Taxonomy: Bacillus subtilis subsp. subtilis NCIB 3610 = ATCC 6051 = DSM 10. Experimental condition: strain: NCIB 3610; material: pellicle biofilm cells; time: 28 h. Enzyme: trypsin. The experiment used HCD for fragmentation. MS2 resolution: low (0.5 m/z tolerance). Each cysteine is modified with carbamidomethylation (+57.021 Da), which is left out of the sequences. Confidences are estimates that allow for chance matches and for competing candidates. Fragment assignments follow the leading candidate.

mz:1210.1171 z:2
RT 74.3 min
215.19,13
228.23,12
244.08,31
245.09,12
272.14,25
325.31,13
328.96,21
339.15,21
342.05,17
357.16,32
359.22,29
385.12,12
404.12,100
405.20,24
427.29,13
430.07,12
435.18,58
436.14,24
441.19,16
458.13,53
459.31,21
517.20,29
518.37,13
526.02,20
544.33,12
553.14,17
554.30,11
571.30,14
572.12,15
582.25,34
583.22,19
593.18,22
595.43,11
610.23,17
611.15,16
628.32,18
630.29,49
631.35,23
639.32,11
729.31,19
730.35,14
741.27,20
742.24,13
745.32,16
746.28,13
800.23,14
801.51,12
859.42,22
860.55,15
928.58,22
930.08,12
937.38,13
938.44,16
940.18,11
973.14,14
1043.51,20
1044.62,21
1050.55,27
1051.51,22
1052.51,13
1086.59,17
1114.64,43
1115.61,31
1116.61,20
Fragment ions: 215.19: b2 | 435.18: y3 | 436.14: y3 isotope | 441.19: b4-NH3 | 458.13: b4 | 459.31: b4 isotope | 571.30: b5 | 582.25: y4 | 610.23: b6-H2O | 628.32: b6 | 741.27: b7 | 745.32: y5 | 859.42: y6 | 860.55: y6 isotope
Peptide candidates:
- TLNELGIYDISDLLNYFPYR, 99%
Modified residues: none | Chemical formula: C113H167N25O34 | Monoisotopic mass: 2418.2107 Da | Stretches of unproven order: T1-L2, N3-E4, Y8-L14, P18-R20